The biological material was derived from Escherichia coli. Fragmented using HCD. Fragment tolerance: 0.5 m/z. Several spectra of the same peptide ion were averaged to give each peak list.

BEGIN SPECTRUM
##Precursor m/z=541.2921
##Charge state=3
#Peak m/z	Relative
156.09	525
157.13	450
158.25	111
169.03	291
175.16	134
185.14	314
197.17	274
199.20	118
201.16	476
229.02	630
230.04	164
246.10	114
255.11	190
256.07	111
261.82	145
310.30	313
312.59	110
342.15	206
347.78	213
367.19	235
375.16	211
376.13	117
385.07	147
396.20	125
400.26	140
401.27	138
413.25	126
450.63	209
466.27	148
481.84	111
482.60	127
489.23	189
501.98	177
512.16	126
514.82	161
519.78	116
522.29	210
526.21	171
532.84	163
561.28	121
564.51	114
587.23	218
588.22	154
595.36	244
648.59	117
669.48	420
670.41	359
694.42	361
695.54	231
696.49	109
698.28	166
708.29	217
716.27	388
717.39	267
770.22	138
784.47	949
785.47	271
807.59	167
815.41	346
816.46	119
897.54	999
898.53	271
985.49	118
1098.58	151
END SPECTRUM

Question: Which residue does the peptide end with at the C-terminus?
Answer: Histidine [H].

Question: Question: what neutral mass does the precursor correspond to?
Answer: Computed: 1620.854 Da. Method: (m/z − 1.00728) × 3.

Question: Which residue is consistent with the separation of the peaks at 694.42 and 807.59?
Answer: Between the peaks lies a gap of 113.17, matching leucine or isoleucine (L/I), for which the residue mass is 113.08.

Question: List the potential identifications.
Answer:
#1 VEVPVLGIVENMSVH (99%)

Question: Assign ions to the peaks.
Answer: 156.09 y1; 201.16 a2; 229.02 b2; 255.11 y2; 342.15 y3; 347.78 b7 2+; 587.23 y5; 694.42 b7; 698.28 y6-H2O; 716.27 y6; 807.59 b8; 815.41 y7; 816.46 y7 iso1; 985.49 y9; 1098.58 y10

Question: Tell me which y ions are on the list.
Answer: y1, y2, y3, y5, y6, y7, y9 and y10.

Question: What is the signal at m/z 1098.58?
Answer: That's y10 at m/z 1098.58, in other words the last 10 residues (LGIVENMSVH), charge 1+.

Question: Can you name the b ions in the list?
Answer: b2, b7 and b8.